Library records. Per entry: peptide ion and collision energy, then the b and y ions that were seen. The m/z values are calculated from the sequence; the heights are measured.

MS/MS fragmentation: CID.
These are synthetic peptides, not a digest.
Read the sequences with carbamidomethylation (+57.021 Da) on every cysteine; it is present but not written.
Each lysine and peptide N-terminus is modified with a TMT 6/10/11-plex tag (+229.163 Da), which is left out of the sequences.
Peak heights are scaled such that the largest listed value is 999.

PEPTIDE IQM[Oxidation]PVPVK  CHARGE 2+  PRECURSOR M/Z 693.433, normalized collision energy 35
	(343.254 300) b1
	(376.276 320) y1
	(471.313 400) b2
	(475.344 10) y2
	(572.397 999) y3
	(618.348 330) b3
	(671.465 70) y4
	(715.401 20) b4
	(768.518 659) y5
	(814.469 300) b5
	(915.553 90) y6
	(1010.591 120) b7
	(1043.612 100) y7

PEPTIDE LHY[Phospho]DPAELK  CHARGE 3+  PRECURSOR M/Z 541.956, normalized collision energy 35
	(343.254 70) b1
	(362.175 10) b3²⁺
	(376.276 470) y1
	(393.750 500) y5²⁺
	(419.689 649) b4²⁺
	(451.263 30) y6²⁺
	(468.215 220) b5²⁺
	(480.313 70) b2
	(489.360 649) y2
	(503.733 829) b6²⁺
	(568.255 999) b7²⁺
	(618.402 390) y3
	(624.797 320) b8²⁺
	(689.440 70) y4
	(723.343 20) b3
	(786.492 200) y5
	(838.370 370) b4
	(1006.460 30) b6

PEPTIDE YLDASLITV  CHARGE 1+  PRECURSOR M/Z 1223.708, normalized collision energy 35
	(393.234 20) b1
	(506.318 30) b2
	(621.345 270) b3
	(692.382 90) b4
	(779.414 190) b5
	(892.498 490) b6
	(1005.582 999) b7
	(1106.630 320) b8

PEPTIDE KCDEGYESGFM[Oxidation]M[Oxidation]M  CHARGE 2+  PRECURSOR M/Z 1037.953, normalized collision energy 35
	(444.129 71) y3
	(587.428 143) b1
	(670.831 357) b7²⁺
	(714.347 143) b8²⁺
	(735.251 143) y6
	(742.858 214) b9²⁺
	(816.392 856) b10²⁺
	(862.486 999) b3
	(889.910 999) b11²⁺
	(963.428 571) b12²⁺
	(991.528 285) b4
	(1211.613 214) b6
	(1213.421 143) y10
	(1340.656 571) b7
	(1427.688 143) b8
	(1484.709 71) b9
	(1631.778 214) b10

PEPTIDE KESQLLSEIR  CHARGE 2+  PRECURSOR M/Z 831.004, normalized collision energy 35
	(288.203 450) y2
	(417.246 20) y3
	(473.272 20) y8²⁺
	(504.278 90) y4
	(522.826 140) b5²⁺
	(537.793 20) y9²⁺
	(579.368 270) b6²⁺
	(587.428 250) b1
	(617.362 100) y5
	(622.884 150) b7²⁺
	(687.406 809) b8²⁺
	(716.471 420) b2
	(730.446 230) y6
	(743.948 400) b9²⁺
	(803.503 180) b3
	(858.504 50) y7
	(931.561 130) b4
	(945.536 440) y8
	(1044.645 170) b5
	(1074.579 320) y9
	(1157.729 230) b6
	(1244.761 110) b7
	(1373.804 999) b8
	(1486.888 420) b9